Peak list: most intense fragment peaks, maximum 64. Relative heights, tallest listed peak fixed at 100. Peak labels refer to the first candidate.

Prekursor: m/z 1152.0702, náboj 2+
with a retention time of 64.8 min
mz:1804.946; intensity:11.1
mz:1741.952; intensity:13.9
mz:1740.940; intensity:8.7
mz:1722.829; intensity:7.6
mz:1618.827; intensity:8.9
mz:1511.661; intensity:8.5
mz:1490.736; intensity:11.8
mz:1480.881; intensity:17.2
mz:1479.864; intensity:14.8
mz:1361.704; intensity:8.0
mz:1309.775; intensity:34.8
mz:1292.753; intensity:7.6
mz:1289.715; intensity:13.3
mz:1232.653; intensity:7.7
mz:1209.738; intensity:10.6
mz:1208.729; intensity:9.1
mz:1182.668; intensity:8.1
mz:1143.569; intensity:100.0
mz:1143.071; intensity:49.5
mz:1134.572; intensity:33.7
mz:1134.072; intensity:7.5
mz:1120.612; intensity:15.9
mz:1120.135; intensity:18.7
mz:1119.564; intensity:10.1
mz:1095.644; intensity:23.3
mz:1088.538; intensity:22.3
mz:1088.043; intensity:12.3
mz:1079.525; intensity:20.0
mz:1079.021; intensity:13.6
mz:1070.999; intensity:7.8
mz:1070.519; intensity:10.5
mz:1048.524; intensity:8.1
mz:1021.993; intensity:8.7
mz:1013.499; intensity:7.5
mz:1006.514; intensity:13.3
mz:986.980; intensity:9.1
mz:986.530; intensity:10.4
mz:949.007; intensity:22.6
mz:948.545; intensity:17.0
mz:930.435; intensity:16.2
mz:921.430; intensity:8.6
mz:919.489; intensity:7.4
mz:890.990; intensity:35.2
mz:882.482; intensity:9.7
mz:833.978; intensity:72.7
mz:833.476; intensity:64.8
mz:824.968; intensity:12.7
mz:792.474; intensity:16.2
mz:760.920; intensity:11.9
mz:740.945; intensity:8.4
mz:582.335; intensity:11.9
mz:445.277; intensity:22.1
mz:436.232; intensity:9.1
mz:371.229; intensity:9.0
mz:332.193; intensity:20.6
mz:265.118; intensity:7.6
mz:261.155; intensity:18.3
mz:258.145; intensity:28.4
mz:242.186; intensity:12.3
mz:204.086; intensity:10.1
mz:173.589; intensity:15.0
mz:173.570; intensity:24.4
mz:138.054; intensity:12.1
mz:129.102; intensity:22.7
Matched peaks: y2 261.155 | y3 332.193 | y4 445.277 | y5 582.335 | y7 792.474 | y9 1095.644 | y10 1208.729 | y11 1309.775 | y15²⁺ 833.476 | y16²⁺ 890.990 | b13 1511.661 | b18²⁺ 1021.993 | b19²⁺ 1079.021 | y1-H2O 129.102 | y11-NH3 1292.753 | y15-NH3²⁺ 824.968 | y16-NH3²⁺ 882.482 | b16-NH3²⁺ 921.430 | a2 265.118 | prec-H2O²⁺ 1143.071 | internal HLAN 436.232 | y15²⁺ M+1 833.978 | b19²⁺ M+1 1079.525 | prec-H2O²⁺ M+1 1143.569 | y10 M+1 1209.738
Proposed peptides:
#1 EYDDN[Deamidated]GEGITIFRPLHLANK	95%
Molecular formula: C102H155N27O34; Calculated monoisotopic mass: 2302.1230 Da; Mass error: +1.2 ppm; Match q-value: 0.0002; Measured neutral mass: 2302.126 Da; Order not shown by the fragments: E1-D4, G6-I9, F12-R13, P14-L15

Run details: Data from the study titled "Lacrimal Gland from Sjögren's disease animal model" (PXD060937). Source species: Mus musculus. Digestion was done with trypsin. Spectra were acquired by HCD fragmentation; the instrument was Orbitrap Fusion ETD.